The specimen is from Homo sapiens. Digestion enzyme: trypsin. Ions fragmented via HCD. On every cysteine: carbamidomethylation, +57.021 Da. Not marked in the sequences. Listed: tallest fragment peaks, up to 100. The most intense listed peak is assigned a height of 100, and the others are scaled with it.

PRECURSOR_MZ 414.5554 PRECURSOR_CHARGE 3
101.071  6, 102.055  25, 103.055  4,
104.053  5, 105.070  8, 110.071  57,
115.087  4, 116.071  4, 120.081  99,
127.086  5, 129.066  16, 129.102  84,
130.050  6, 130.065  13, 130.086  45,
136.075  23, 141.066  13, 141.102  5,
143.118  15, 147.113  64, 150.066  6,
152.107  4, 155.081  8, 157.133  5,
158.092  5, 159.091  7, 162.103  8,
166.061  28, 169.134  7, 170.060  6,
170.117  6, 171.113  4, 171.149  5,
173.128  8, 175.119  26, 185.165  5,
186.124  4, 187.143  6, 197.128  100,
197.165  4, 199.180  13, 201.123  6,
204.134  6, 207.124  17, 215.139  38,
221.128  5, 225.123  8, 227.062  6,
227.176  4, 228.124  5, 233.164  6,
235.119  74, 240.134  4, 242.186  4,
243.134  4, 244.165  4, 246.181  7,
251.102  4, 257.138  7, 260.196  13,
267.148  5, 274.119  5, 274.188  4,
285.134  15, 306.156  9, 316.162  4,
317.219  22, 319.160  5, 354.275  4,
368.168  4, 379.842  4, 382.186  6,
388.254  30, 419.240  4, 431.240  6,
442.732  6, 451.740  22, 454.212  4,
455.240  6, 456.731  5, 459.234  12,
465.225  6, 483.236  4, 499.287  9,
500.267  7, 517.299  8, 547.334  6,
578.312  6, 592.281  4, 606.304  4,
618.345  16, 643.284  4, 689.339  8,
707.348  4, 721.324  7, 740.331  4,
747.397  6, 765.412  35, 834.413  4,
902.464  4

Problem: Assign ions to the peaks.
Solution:
- y1 +K, 147.11
- y2 +L, 260.20
- y3 +G, 317.22
- y4 +A, 388.25
- y5 +E, 517.30
- y6 +T, 618.35
- y7 +F, 765.41
- y8 +H, 902.46
- y8^2+, 451.74
- y9^2+ +P, 500.27
- b2 +EL, 243.13
- y1-18, 129.10
- y1-17, 130.09
- y2-18, 242.19
- y5-18, 499.29
- y7-18, 747.40
- y8-18^2+, 442.73
- b2-18, 225.12
- b4-18, 459.23
- b5-18, 606.30
- b6-18, 707.35
- a1, 102.06
- a2, 215.14
- int AG-28, 101.07
- int AG, 129.07
- int GL-28, 143.12
- int GL, 171.11
- int PH-28, 207.12
- int PH, 235.12
- int HF-28, 257.14
- int HF, 285.13
- int PHF, 382.19
- int PHFT, 483.24
- immonium H, 110.07
- immonium F, 120.08

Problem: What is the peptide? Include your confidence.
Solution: ELPHFTEAGLK (0.99)

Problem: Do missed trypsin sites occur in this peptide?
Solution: Zero missed sites.